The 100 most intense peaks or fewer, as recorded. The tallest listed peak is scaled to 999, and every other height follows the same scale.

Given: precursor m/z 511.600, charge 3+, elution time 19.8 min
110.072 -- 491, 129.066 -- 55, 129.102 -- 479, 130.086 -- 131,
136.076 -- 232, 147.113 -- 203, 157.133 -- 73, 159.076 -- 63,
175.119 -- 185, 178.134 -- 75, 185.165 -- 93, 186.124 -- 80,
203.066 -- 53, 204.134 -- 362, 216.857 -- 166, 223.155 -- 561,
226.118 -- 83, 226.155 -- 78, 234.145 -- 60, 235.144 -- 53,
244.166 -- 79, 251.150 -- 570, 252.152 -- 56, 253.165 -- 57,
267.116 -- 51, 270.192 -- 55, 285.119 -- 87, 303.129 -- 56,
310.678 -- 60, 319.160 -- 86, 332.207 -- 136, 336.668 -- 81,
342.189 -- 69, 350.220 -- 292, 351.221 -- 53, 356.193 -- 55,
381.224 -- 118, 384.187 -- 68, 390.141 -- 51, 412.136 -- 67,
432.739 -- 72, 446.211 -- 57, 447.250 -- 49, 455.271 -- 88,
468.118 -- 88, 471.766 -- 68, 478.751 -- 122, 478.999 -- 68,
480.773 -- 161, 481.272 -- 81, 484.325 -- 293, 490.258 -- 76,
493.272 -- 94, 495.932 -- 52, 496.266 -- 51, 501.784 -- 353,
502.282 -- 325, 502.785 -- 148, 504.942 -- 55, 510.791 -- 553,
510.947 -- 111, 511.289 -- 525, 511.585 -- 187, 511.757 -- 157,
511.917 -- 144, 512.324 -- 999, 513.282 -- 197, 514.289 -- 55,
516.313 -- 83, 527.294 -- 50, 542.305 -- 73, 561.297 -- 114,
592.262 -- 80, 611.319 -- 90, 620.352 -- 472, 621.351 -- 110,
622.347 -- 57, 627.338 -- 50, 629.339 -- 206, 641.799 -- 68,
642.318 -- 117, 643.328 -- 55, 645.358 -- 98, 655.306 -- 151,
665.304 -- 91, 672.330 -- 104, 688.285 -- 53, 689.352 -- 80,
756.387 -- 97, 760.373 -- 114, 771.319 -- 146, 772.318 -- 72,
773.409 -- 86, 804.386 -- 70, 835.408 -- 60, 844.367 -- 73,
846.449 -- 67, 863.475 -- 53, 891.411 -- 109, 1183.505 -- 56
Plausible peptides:
1. RQGISSMQESGPKK	high
Modifications: none
Monoisotopic mass: 1531.7777 Da
Intensity explained: 13%
Cleavages seen: 8 of 13
Protein match: General transcription factor IIE subunit 2 (Gtf2e2, Q9D902)
Location: 240-253
Organism: Mus musculus
Observed mass: 1531.778 Da
Stretches of unproven order: R1-G3, S10-K13
Fragment matches: 129.102 (y1-H2O), 130.086 (y1-NH3), 147.113 (y1), 342.189 (b3), 455.271 (b4), 516.313 (y5), 542.305 (b5), 611.319 (b6-H2O), 627.338 (y6-H2O), 629.339 (b6), 645.358 (y6), 756.387 (y7-NH3), 760.373 (b7), 773.409 (y7)
Probable second peptide in the scan: HLVYESDQNKDGK/3 at m/z 511.58, with 204.134 (y2), 251.150 (b2), 319.160 (y3), 350.220 (b3), 513.282 (b4), 561.297 (y5), 804.386 (y7), 891.411 (y8)

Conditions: This one is from Mus musculus. Experimental condition: strain: NRAS-mutated mouse melanoma cells; material: cultured melanoma cells; medium: HAM F-12 with 10% fetal bovine serum; extract: anti-ARAF immunoprecipitation, on-bead tryptic digest. Protein digestion was performed with trypsin. Fragmentation: HCD; instrument: Q Exactive HF-X.